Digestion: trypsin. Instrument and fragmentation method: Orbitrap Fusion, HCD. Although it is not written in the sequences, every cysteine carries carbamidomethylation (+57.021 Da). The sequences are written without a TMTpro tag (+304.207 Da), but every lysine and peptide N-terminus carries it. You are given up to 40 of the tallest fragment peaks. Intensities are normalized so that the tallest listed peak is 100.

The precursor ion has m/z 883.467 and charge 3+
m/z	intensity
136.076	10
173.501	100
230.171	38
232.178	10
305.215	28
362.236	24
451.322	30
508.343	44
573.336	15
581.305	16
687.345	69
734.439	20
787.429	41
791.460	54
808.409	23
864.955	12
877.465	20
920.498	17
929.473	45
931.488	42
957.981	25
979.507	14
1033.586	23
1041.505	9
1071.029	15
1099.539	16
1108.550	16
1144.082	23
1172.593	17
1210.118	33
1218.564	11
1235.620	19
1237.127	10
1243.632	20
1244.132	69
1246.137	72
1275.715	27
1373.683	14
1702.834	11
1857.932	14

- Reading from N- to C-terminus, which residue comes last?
  It is lysine (K).

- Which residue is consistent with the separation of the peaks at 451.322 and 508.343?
  The gap comes to 57.021. The residue that fits is glycine (G), residue mass 57.021.

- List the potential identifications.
  GPNVDMSRPDIEIEGPEGK (0.99)

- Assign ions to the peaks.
  - 451.322: y1
- 508.343: y2
- 734.439: y4
- 791.460: y5
- 920.498: y6
- 1033.586: y7
- 1275.715: y9
- 931.488: y14++
- 1144.082: y18++
- 362.236: b1
- 573.336: b3
- 787.429: b5
- 581.305: b8++
- 1373.683: b10
- 687.345: b10++
- 808.409: b12++
- 864.955: b13++
- 1857.932: b14
- 929.473: b14++
- 957.981: b15++
- 1071.029: b17++
- 1099.539: b18++
- 877.465: precursor-H2O+++
- 305.215: tag ion

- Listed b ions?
  b1, b3, b5, b8, b10, b12, b13, b14, b15, b17 and b18.

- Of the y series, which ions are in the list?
  y1, y2, y4, y5, y6, y7, y9, y14 and y18.

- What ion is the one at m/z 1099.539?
  Ion: b18++. m/z: 1099.539. Corresponds to the first 18 residues (GPNVDMSRPDIEIEGPEG), charge 2+.